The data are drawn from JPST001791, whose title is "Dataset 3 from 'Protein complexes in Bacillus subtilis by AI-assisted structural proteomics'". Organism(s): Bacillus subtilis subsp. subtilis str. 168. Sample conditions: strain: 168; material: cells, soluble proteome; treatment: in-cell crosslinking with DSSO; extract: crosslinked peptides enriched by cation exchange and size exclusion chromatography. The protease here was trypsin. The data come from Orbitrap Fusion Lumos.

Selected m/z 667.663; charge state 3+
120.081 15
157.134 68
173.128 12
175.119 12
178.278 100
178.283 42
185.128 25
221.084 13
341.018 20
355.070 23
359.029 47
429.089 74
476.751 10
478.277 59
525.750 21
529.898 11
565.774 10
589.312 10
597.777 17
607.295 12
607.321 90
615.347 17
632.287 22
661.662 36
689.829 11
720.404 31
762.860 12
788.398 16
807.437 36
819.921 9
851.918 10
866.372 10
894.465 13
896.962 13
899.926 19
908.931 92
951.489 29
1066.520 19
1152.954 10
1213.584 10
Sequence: ALDNKVM(ox)FDGSSIEGFVR
How sure: very high
Not ruled out: none
Calculated monoisotopic mass: 1999.9673 Da | Bond coverage: 10 of 17 | Species: Bacillus subtilis
Peak annotations: F immonium 120.081; a(2)+ 157.134; y(1)+ 175.119; b(2)+ 185.128; y(4)+ 478.277; b(9)++ 525.750; y(5)-H2O+ 589.312; b(11)++ 597.777; y(11)++ 607.295; y(5)+ 607.321; b(12)-H2O++ 632.287; parent-H2O+++ 661.662; y(6)+ 720.404; b(7)+ 788.398; y(7)+ 807.437; y(8)+ 894.465; y(16)-H2O++ 899.926; y(16)++ 908.931; y(9)+ 951.489; y(10)+ 1066.520; y(11)+ 1213.584